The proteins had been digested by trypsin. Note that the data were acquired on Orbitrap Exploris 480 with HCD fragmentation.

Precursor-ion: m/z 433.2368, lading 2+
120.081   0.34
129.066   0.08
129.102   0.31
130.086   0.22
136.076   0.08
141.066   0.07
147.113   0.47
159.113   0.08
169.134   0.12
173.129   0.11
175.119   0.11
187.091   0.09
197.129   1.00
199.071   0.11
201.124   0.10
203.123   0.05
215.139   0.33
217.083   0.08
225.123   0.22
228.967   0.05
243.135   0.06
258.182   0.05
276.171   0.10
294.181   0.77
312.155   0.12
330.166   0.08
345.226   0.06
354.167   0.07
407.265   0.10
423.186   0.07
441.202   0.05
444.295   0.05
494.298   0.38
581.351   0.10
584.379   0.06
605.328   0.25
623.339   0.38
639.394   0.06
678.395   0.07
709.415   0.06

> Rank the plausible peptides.
ELESIFK
P(correct): 0.99

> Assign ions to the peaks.
imm. F: 120.081
y1-H2O: 129.102
y1-NH3: 130.086
y1: 147.113
SI-CO internal: 173.129
ES-H2O internal: 199.071
SI internal: 201.124
a2: 215.139
ES internal: 217.083
b2-H2O: 225.123
b2: 243.135
y2-H2O: 276.171
y2: 294.181
LES-H2O internal: 312.155
LES internal: 330.166
b3-H2O: 354.167
y3: 407.265
b4-H2O: 441.202
y4: 494.298
y5-H2O: 605.328
y5: 623.339

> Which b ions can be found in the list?
b2.